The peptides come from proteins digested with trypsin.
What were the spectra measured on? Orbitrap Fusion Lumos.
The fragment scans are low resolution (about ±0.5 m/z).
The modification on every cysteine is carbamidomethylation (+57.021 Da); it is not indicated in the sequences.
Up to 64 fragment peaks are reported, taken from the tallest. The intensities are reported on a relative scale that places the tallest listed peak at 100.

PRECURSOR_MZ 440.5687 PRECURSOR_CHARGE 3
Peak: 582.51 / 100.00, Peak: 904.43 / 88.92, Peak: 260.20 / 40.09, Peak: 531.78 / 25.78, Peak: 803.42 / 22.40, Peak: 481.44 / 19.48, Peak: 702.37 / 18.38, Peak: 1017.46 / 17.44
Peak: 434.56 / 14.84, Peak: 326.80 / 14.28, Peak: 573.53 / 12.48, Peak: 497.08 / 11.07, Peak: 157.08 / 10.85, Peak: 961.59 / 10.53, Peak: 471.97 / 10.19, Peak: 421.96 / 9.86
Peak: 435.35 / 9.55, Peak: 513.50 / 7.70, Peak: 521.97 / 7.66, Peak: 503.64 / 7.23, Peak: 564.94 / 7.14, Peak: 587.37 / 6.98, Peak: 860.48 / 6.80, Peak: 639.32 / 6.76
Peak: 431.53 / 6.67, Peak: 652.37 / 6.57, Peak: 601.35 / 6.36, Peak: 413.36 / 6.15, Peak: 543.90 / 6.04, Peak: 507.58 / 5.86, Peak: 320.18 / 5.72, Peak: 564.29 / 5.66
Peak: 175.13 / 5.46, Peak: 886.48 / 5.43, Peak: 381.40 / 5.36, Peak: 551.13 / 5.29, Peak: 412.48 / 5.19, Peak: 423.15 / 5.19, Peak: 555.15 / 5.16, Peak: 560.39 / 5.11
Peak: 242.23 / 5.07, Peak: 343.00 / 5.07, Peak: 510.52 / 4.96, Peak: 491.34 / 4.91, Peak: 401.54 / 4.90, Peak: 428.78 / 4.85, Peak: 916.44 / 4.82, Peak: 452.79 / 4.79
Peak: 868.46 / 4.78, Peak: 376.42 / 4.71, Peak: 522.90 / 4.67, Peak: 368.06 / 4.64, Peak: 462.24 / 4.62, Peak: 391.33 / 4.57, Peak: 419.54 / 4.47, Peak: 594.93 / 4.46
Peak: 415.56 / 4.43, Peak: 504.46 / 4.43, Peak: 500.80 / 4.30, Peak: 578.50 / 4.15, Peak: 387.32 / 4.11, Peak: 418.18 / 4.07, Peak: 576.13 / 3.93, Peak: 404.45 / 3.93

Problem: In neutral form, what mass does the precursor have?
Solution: 1318.684 Da, from (m/z − 1.00728) × 3.

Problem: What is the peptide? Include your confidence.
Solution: GVTTTQRGGSDLK
Probability: 99%
Runners-up: none close

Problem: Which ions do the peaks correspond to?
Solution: 582.51 [y11²⁺], 260.20 [y2], 531.78 [y10²⁺], 481.44 [y9²⁺], 434.56 [p-H2O³⁺], 573.53 [y11-H2O²⁺], 157.08 [b2], 961.59 [y9], 421.96 [y8-H2O²⁺ or y12³⁺], 587.37 [b12²⁺], 860.48 [y8], 242.23 [y2-H2O], 462.24 [y4]

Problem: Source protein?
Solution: Fibrinogen alpha chain (FGA, A0A6J0SKZ0), residues 304 to 316.